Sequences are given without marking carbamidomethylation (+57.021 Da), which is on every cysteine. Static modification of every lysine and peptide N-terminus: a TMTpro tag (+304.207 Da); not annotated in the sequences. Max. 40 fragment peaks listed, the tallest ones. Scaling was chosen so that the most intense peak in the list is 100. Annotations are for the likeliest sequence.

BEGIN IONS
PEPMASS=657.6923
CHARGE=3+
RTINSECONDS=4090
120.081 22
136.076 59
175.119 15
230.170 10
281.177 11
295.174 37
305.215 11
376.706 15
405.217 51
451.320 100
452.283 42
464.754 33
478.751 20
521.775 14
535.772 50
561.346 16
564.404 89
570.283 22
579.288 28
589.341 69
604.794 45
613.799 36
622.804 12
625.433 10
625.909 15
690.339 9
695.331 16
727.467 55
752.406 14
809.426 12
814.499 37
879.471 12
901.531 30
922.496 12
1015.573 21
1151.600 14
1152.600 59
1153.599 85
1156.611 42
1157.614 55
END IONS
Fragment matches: 451.320 = y(1); 564.404 = y(2); 589.341 = b(2); 136.076 = imm Y; 727.467 = y(3); 405.217 = b(4)++; 535.772 = b(6)++; 452.283 = b(1); 814.499 = y(4); 295.174 = b(2)++; 613.799 = b(8)-H2O++; 901.531 = y(5); 579.288 = b(7)++; 570.283 = b(7)-H2O++; 120.081 = imm F; 1015.573 = y(6); 478.751 = b(5)++; 695.331 = b(9)-H2O++; 561.346 = a(2); 376.706 = b(3)++; 752.406 = b(3); 622.804 = b(8)++; 809.426 = b(4); 305.215 = tag ion
Peptide call: FHYGFNSSYLK (almost certain, 99%)
PTMs: only the fixed ones
Elemental formula: C82[13C]14H137N17[15N]4O23
Calculated monoisotopic mass: 1970.0547 Da
Error: +0.2 ppm
Share of listed intensity explained: 66%
From protein: Epoxide hydrolase 1 (Ephx1, Q9D379)
Organism: Mus musculus
Neutral mass: 1970.055 Da

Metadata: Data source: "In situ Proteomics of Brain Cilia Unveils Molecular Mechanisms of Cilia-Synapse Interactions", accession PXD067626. Taxon: Mus musculus. Conditions of this sample: extract: streptavidin-enriched biotinylated proteins; fraction: fraction 11. Digestion protease: trypsin. MS/MS fragmentation: HCD.